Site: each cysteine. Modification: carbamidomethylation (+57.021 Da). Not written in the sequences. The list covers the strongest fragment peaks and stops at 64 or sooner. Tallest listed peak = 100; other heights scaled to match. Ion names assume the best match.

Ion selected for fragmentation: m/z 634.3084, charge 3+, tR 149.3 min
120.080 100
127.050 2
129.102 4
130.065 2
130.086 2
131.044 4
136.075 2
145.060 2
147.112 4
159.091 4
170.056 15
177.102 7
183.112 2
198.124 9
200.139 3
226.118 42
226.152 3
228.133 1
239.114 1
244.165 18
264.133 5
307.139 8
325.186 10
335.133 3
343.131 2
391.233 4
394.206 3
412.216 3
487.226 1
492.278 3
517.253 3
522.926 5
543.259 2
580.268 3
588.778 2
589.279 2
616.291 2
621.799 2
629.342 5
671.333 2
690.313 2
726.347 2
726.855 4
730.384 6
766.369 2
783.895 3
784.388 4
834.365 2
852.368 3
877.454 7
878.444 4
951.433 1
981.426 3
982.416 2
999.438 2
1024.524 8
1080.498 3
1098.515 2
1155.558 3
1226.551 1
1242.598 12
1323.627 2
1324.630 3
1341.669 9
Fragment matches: y1 +K (147.112), y2 +P (244.165), y3 +F (391.233), y4 +T (492.278), y5 +H (629.342), y6 +T (730.384), y7 +F (877.454), y8 +F (1024.524), y9 +M (1155.558), y10 +S (1242.598), y10++ (621.799), y11 +V (1341.669), y11++ (671.333), y13++ +PQ (783.895), y13+++ (522.926), b1 +(+43.01)-S (131.044), b3 +GF (335.133), y1-H2O (129.102), y1-NH3 (130.086), y2-H2O (226.152), y11-NH3 (1324.630), y12-H2O++ (726.347), y12-NH3++ (726.855), b2-H2O (170.056), a3 (307.139), int. PQ-CO (198.124), int. QV-CO (200.139), int. PQ (226.118), int. QV (228.133), int. TH (239.114), int. PQV (325.186), int. PQVS (412.216), int. FTHT (487.226), int. PQVSM (543.259), F immonium (120.080)
Peptide call: (+43.01)-SGFPQVSMFFTHTFPK, highly likely
PTMs: carbamylation on the N-terminus
Molecular formula: C90H125N21O23S
Share of listed intensity explained: 81%
Backbone bonds with an ion: 13 of 15
From protein: Histidine-rich glycoprotein (HRG, P04196)
Protein's organism: Homo sapiens
Stretches of unproven order: G2-F3, P4-Q5

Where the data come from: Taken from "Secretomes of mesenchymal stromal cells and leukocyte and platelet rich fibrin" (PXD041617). The sample originates from Homo sapiens. Conditions of this sample: material: L-PRF conditioned medium; extract: conditioned medium, 3 kDa ultrafiltration. Digestion protease: trypsin. Mass spectrometer: LTQ Orbitrap Elite. Fragmentation method: HCD.